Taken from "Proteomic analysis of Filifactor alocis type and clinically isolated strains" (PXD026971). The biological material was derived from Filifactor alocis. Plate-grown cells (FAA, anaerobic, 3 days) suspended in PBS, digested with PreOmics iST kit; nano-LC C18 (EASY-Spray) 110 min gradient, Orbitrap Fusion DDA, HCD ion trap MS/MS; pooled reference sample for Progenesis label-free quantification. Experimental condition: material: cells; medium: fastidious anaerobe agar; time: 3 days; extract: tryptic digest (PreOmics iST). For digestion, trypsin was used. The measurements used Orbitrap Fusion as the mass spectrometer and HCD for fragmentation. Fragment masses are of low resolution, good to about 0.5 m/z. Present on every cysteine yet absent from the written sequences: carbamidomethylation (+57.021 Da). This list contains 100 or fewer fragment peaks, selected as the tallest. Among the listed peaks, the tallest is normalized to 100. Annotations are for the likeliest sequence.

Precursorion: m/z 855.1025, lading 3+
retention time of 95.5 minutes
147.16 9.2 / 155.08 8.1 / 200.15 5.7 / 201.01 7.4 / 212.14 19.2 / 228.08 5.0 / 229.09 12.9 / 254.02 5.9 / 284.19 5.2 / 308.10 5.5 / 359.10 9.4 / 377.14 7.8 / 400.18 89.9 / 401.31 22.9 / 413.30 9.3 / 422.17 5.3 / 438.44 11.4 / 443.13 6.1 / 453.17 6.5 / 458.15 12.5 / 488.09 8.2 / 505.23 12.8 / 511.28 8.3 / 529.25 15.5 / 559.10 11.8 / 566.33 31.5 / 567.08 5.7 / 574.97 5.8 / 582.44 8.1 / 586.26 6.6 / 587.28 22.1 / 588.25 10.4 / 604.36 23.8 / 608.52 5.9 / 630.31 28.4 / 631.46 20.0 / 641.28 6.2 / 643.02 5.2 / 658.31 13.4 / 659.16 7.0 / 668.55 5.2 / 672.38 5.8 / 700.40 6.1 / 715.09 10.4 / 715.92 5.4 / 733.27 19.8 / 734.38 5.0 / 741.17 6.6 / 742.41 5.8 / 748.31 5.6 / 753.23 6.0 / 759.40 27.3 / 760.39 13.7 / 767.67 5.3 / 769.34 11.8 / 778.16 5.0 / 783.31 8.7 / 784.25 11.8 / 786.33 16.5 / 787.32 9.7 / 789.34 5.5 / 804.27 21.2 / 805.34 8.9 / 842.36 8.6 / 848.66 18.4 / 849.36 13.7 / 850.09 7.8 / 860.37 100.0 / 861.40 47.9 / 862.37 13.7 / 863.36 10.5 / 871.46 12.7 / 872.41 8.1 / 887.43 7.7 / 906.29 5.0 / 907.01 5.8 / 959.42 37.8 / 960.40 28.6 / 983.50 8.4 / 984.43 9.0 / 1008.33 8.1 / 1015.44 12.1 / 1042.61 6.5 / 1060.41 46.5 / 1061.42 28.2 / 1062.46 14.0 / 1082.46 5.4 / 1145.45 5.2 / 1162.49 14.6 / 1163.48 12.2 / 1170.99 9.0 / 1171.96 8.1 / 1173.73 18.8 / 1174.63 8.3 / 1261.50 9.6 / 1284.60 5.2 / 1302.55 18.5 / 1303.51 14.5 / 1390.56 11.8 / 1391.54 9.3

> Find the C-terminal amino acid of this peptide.
Lysine [K].

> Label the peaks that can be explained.
147.16 (y1 +K) | 400.18 (y4 +PGV) | 529.25 (y5 +E) | 630.31 (y6 +T) | 759.40 (y7 +E) | 860.37 (y8 +T) | 959.42 (y9 +V) | 1060.41 (y10 +T) | 1302.55 (y12 +EL) | 377.14 (b4) | 505.23 (b5 +Q) | 604.36 (b6 +V) | 733.27 (b7 +E) | 804.27 (b8 +A) | 1015.44 (b10 +PN) | 1162.49 (b11 +F) | 1261.50 (b12 +V) | 1390.56 (b13 +E) | 1082.46 (b20^2+) | 228.08 (y2-H2O) | 229.09 (y2-NH3) | 842.36 (y8-H2O) | 1284.60 (y12-H2O) | 907.01 (y17-H2O^2+) | 359.10 (b4-H2O) | 586.26 (b6-H2O) | 786.33 (b8-H2O) | 1145.45 (b11-NH3) | 587.28 (y11^2+ or b6-NH3) | 849.36 (prec-H2O^3+) | 401.31 (y4 iso1) | 734.38 (b7 iso1) | 760.39 (y7 iso1) | 805.34 (b8 iso1) | 861.40 (y8 iso1) | 960.40 (y9 iso1) | 1061.42 (y10 iso1) | 1163.48 (b11 iso1) | 1303.51 (y12 iso1) | 1391.54 (b13 iso1)

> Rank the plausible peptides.
GTAFQVEAPNFVELTVTETEPGVK
Match probability: 99%

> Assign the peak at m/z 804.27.
It is b8 at m/z 804.27: the first 8 residues (GTAFQVEA), charge 1+.